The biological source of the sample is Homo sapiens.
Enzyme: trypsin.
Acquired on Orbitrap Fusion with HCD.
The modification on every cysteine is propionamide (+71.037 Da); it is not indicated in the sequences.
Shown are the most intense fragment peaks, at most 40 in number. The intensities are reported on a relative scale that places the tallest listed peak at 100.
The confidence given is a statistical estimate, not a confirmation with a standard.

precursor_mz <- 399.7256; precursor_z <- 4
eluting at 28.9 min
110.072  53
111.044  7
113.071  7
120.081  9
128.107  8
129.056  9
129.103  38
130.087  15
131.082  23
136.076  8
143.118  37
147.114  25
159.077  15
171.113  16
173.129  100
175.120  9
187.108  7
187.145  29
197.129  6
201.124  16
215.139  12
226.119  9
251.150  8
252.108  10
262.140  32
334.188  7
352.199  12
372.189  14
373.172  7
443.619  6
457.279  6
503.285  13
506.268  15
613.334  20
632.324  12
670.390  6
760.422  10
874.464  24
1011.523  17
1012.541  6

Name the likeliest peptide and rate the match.
VASLTLHNKELQDK
Confidence in the match: confident, 99%

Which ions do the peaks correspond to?
| m/z | ion |
|---|---|
| 147.114 | y1 |
| 262.140 | y2 |
| 503.285 | y4 |
| 632.324 | y5 |
| 760.422 | y6 |
| 874.464 | y7 |
| 1011.523 | y8 |
| 506.268 | y8 2+ |
| 613.334 | y10 2+ |
| 171.113 | b2 |
| 129.103 | y1-H2O |
| 130.087 | y1-NH3 |
| 372.189 | y3-H2O |
| 373.172 | y3-NH3 |
| 143.118 | a2 |
| 131.082 | int. AS-CO |
| 159.077 | int. AS |
| 173.129 | int. SL-CO |
| 187.145 | int. LT-CO |
| 197.129 | int. LT-H2O |
| 201.124 | int. SL |
| 215.139 | int. LT |
| 251.150 | int. LH |
| 252.108 | int. HN |
| 334.188 | int. TLH-H2O |
| 352.199 | int. TLH |
| 110.072 | Imm-H |

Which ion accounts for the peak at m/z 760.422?
m/z 760.422 is labelled y6, which refers to the last 6 residues (KELQDK), charge 1+.

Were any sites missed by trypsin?
1: after K9.

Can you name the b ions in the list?
b2.

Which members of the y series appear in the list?
y1, y2, y4, y5, y6, y7, y8 and y10.